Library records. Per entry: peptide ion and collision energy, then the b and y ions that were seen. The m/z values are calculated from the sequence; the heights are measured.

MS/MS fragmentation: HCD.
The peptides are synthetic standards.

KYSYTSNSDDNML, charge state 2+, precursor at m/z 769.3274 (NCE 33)
132.102: 40% = y1
263.142: 79% = y2
292.166: 43% = b2
379.198: 33% = b3
542.261: 63% = b4
638.260: 11% = b11++
643.309: 37% = b5
703.780: 14% = b12++
730.341: 21% = b6
844.384: 27% = b7
931.416: 16% = b8
1046.443: 47% = b9
1161.469: 82% = b10
1275.512: 100% = b11

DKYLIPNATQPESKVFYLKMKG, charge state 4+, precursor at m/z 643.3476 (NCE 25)
204.134: 2% = y2
244.129: 9% = b2
335.175: 3% = y3
365.710: 2% = b6++
407.193: 4% = b3
422.732: 3% = b7++
443.746: 1% = y7++
458.250: 7% = b8++
463.270: 2% = y4
476.264: 17% = y12+++
493.281: 1% = y8++
508.774: 6% = b9++
518.950: 2% = y13+++
520.277: 20% = b4
552.632: 4% = y14+++
562.302: 1% = b15+++
572.803: 3% = b10++
576.311: 3% = y15+++
600.844: 4% = y10++
633.361: 60% = b5
646.677: 100% = y17+++
665.365: 2% = y11++
684.371: 11% = y18+++
713.892: 95% = y12++
730.413: 2% = b6
739.417: 3% = y6
776.420: 4% = y20+++
777.921: 10% = y13++
793.415: 2% = b14++
828.445: 14% = y14++
844.456: 5% = b7
863.963: 9% = y15++
886.486: 3% = y7
915.493: 6% = b8
916.483: 3% = b16++
920.985: 6% = y16++
969.511: 16% = y17++
1016.541: 2% = b9
1144.600: 2% = b10

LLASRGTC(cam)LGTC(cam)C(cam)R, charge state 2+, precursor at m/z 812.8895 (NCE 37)
175.119: 55% = y1
227.175: 100% = b2
298.213: 11% = b3
335.150: 7% = y2
495.180: 12% = y3
541.346: 32% = b5
620.771: 8% = y10++
653.249: 63% = y5
664.287: 9% = y11++
699.805: 16% = y12++
766.333: 26% = y6
859.445: 27% = b8
926.364: 33% = y7
972.530: 28% = b9
1027.412: 25% = y8
1029.551: 27% = b10
1084.433: 97% = y9
1130.599: 20% = b11
1290.629: 9% = b12

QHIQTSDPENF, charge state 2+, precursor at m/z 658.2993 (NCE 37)
166.086: 64% = y1
266.125: 71% = b2
280.129: 38% = y2
379.209: 100% = b3
506.225: 10% = y4
507.267: 24% = b4
810.374: 64% = b7

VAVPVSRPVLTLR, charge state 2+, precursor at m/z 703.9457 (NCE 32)
171.113: 64% = b2
175.119: 100% = y1
270.181: 20% = b3
288.203: 8% = y2
389.251: 8% = y3
471.298: 7% = y8++
569.359: 55% = y10++
618.893: 17% = y11++
654.411: 9% = y12++
698.456: 39% = y6
709.436: 12% = b7
1018.641: 6% = b10
1119.688: 9% = b11
1137.710: 16% = y10
1232.772: 29% = b12

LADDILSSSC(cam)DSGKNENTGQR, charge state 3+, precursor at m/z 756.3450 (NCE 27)
175.119: 6% = y1
185.128: 21% = b2
300.155: 11% = b3
415.182: 36% = b4
528.266: 19% = b5
545.765: 4% = y10++
641.350: 3% = b6
683.294: 4% = y12++
704.332: 11% = y6
726.810: 15% = y13++
770.326: 32% = y14++
813.842: 86% = y15++
818.375: 8% = y7
870.384: 100% = y16++
926.926: 18% = y17++
984.440: 14% = y18++
1041.953: 42% = y19++
1077.472: 24% = y20++

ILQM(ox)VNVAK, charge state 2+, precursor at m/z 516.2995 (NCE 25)
147.113: 9% = y1
218.150: 14% = y2
227.175: 54% = b2
317.218: 5% = y3
355.234: 12% = b3
403.215: 82% = y7++
431.261: 14% = y4
459.758: 74% = y8++
502.269: 5% = b4
530.330: 14% = y5
601.338: 3% = b5
677.365: 35% = y6
715.381: 2% = b6
805.424: 100% = y7
814.449: 4% = b7
885.486: 2% = b8
918.508: 18% = y8

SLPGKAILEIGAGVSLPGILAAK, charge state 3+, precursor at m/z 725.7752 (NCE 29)
147.113: 3% = y1
201.123: 19% = b2
218.150: 4% = y2
289.187: 6% = y3
335.218: 10% = y7++
402.271: 7% = y4
484.811: 2% = y10++
511.816: 3% = b10++
540.327: 15% = b11++
554.330: 3% = b6
575.845: 5% = b12++
604.356: 8% = b13++
653.890: 3% = b14++
667.414: 5% = b7
669.429: 100% = y7
697.406: 5% = b15++
780.498: 4% = b8
782.513: 22% = y8
869.545: 88% = y9
909.540: 16% = b9
968.614: 16% = y10
988.101: 6% = y21++
1022.624: 5% = b10
1025.635: 31% = y11
1079.646: 5% = b11
1096.672: 4% = y12
1150.683: 3% = b12
1153.694: 12% = y13
1207.704: 11% = b13

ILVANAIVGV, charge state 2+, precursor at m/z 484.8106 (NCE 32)
118.086: 45% = y1
175.108: 100% = y2
227.175: 26% = b2
274.176: 31% = y3
326.244: 10% = b3
397.281: 10% = b4
511.324: 9% = b5
582.361: 60% = b6
695.445: 9% = b7

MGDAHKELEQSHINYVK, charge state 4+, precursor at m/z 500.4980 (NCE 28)
147.113: 8% = y1
189.069: 2% = b2
246.181: 2% = y2
304.096: 1% = b3
320.647: 1% = b6++
385.169: 1% = b7++
387.219: 2% = y6++
409.245: 1% = y3
430.735: 2% = y7++
441.711: 1% = b8++
455.207: 1% = b12+++
494.764: 1% = y8++
496.600: 2% = y12+++
512.192: 1% = b5
523.287: 4% = y4
530.916: 3% = b14+++
542.286: 5% = y13+++
559.285: 1% = y9++
565.965: 13% = y14+++
604.308: 8% = y15+++
615.828: 3% = y10++
618.293: 3% = b16+++
623.315: 100% = y16+++
636.372: 5% = y5
680.349: 5% = y11++
682.307: 1% = b12++
738.849: 1% = b13++
744.396: 7% = y12++
773.430: 2% = y6
795.870: 3% = b14++
848.444: 1% = y14++
860.462: 2% = y7
877.402: 1% = b15++
988.521: 1% = y8

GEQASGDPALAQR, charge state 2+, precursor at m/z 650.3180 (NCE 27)
175.119: 5% = y1
187.071: 17% = b2
303.178: 9% = y2
315.130: 43% = b3
328.198: 5% = y6++
374.215: 23% = y3
385.711: 1% = y7++
386.167: 27% = b4
457.738: 1% = y9++
473.199: 14% = b5
487.299: 8% = y4
493.257: 1% = y10++
530.221: 3% = b6
557.286: 16% = y11++
558.336: 2% = y5
621.807: 1% = y12++
645.247: 10% = b7
655.389: 100% = y6
770.416: 14% = y7
813.337: 2% = b9
827.437: 57% = y8
914.469: 85% = y9
926.421: 7% = b10
985.506: 51% = y10
997.458: 3% = b11
1113.565: 4% = y11
1125.517: 1% = b12